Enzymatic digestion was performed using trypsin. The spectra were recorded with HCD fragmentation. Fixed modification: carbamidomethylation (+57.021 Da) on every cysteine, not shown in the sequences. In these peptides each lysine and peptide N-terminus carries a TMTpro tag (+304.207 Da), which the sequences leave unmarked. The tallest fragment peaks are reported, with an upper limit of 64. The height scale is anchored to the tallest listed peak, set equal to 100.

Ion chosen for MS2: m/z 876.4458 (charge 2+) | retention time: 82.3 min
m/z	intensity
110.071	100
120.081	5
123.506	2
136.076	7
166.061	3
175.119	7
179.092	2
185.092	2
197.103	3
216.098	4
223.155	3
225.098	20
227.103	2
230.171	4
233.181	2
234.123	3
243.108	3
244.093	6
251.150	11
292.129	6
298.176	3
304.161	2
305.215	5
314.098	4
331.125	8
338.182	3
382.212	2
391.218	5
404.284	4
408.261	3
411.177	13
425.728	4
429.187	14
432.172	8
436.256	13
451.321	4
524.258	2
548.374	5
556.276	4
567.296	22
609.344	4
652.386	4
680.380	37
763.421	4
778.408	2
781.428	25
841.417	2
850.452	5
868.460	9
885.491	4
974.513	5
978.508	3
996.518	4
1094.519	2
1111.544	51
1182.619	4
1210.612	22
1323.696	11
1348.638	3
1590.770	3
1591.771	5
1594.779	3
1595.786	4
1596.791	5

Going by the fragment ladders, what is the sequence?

The precursor, m/z 876.4458 with charge state 2+, has neutral mass 1750.877 Da.

Take a proton (1.007) as the start and read the b series from the N-terminus:
b1 436.256: +435.249 = M with the terminal +304.21
b2 567.296: +131.040 = M
b3 680.380: +113.084 = L/I
b4 781.428: +101.048 = T
b5 868.460: +87.032 = S
b6 996.518: +128.058 = Q
b7 1111.544: +115.026 = D
b8 1210.612: +99.068 = V
b9 1323.696: +113.084 = L/I
Delta (MH+ - H2O - last b): 410.18 = residues left unassigned

These singly charged ions give only part of the sequence: MMLTSQDVL[410.18 Da]. Leu and Ile weigh the same, so both are written L.

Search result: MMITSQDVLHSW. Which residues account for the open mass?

HSW accounts for the 410.18 gap (calc. 410.170).
Peptide mass: 1750.871 Da (calculated).

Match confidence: 0.99
Marked peaks: 110.071 (imm(H)) | 197.103 (internal HS-CO) | 216.098 (internal SQ) | 223.155 (internal LH-CO) | 225.098 (internal HS) | 244.093 (internal QD) | 251.150 (internal LH) | 292.129 (y2) | 305.215 (intact tag) | 331.125 (internal SQD) | 338.182 (internal LHS) | 408.261 (a1) | 411.177 (y3-H2O) | 429.187 (y3) | 432.172 (internal TSQD) | 436.256 (b1) | 524.258 (y4-H2O) | 567.296 (b2) | 652.386 (a3) | 680.380 (b3) | 763.421 (b4-H2O) | 781.428 (b4) | 850.452 (b5-H2O) | 868.460 (b5) | 978.508 (b6-H2O) | 996.518 (b6) | 1094.519 (b7-NH3) | 1111.544 (b7) | 1182.619 (a8) | 1210.612 (b8) | 1323.696 (b9)